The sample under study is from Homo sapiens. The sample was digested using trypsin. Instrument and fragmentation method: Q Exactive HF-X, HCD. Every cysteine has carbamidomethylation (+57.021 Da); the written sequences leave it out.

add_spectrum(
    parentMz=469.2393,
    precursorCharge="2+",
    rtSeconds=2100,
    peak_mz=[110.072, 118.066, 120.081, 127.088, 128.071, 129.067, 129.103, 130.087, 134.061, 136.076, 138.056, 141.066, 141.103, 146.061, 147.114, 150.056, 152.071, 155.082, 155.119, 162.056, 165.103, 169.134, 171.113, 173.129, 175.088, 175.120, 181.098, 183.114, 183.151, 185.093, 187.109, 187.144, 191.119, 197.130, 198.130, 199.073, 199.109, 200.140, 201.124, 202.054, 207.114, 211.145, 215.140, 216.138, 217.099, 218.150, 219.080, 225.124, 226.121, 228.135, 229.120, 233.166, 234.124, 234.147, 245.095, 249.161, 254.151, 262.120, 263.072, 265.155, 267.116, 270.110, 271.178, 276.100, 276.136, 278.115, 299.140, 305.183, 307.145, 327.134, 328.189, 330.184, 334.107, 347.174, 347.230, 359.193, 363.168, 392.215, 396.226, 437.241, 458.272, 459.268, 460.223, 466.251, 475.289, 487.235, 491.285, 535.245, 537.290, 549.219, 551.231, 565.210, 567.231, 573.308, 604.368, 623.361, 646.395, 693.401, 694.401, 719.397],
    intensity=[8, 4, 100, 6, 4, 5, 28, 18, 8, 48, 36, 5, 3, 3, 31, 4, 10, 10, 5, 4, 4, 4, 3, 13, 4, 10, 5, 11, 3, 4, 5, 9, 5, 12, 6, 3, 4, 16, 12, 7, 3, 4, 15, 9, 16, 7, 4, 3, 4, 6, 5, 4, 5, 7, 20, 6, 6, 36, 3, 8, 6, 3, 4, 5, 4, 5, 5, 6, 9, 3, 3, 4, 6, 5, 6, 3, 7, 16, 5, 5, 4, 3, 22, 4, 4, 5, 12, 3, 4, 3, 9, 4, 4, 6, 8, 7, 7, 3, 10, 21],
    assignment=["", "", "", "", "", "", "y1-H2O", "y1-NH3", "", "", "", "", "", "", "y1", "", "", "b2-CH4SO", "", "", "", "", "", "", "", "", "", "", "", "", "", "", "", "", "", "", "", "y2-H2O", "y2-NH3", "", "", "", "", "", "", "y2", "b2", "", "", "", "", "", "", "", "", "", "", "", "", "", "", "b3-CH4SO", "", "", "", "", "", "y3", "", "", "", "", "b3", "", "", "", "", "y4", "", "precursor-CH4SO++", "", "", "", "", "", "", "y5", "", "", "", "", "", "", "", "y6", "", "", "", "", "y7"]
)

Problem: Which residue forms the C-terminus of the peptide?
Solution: That is lysine (K).

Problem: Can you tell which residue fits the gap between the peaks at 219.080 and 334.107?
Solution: The gap comes to 115.027. The residue that fits is aspartate (D), residue mass 115.027.

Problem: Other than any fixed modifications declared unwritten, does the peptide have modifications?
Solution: Yes, report oxidation on M2.

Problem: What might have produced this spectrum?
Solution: AM(ox)DLVSSAK
Conf.: 0.99